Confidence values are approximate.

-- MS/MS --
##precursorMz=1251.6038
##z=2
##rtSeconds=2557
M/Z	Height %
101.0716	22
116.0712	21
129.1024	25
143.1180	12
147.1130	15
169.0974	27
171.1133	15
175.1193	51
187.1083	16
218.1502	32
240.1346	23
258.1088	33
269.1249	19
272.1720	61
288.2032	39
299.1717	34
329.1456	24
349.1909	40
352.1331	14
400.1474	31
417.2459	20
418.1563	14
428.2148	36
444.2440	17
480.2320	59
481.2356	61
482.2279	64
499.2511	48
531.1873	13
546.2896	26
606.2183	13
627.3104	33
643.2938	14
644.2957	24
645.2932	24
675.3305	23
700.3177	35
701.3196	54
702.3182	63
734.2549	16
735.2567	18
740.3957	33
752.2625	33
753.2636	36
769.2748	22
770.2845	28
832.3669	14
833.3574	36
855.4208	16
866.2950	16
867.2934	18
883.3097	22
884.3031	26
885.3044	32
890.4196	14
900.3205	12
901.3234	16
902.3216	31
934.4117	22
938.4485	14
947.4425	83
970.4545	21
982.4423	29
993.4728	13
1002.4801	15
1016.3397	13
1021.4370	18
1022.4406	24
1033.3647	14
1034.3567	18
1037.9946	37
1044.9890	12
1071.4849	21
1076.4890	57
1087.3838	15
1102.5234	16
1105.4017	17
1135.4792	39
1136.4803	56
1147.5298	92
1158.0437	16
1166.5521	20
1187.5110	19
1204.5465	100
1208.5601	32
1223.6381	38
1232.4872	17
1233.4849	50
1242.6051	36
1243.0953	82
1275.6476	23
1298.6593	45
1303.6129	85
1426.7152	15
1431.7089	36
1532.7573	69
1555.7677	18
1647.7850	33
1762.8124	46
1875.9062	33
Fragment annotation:
175.1193	y1 +R
288.2032	y2 +L
417.2459	y3 +E
546.2896	y4 +E
675.3305	y5 +E
890.4196	y7 +SQ
947.4425	y8 +G
1076.4890	y9 +E
1204.5465	y10 +Q
1303.6129	y11 +V
1431.7089	y12 +K
1532.7573	y13 +T
1647.7850	y14 +D
1762.8124	y15 +D
1875.9062	y16 +L
938.4485	y16++
1002.4801	y17++ +Q
1037.9946	y18++ +A
1102.5234	y19++ +E
1166.5521	y20++ +Q
171.1133	b2 +GL
299.1717	b3 +Q
428.2148	b4 +E
499.2511	b5 +A
627.3104	b6 +Q
740.3957	b7 +L
855.4208	b8 +D
970.4545	b9 +D
1298.6593	b12 +TKV
1426.7152	b13 +Q
1555.7677	b14 +E
1187.5110	y10-NH3
993.4728	y17-H2O++
1158.0437	y20-NH3++
482.2279	b5-NH3
143.1180	a2
1242.6051	parent-H2O++
1243.0953	parent-NH3++
258.1088	int(QE)
329.1456	int(QEA)
444.2440	int(DTKV)
101.0716	Q immonium
Peptide call: GLQEAQLDDTKVQEGSQEEELR [0.99]
Modified residues: none | Intensity explained: 47% | Bond coverage: 19 of 21 | Species: Homo sapiens | Measured neutral mass: 2501.193 Da | Order not fixed by the main ion series: G1-L2, S16-Q17

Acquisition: The origin of the sample is Homo sapiens. Sample details: material: kidney tissue; method: LC-MS/MS, Q Exactive HF. Cleaved with trypsin. Fragmentation was done with HCD.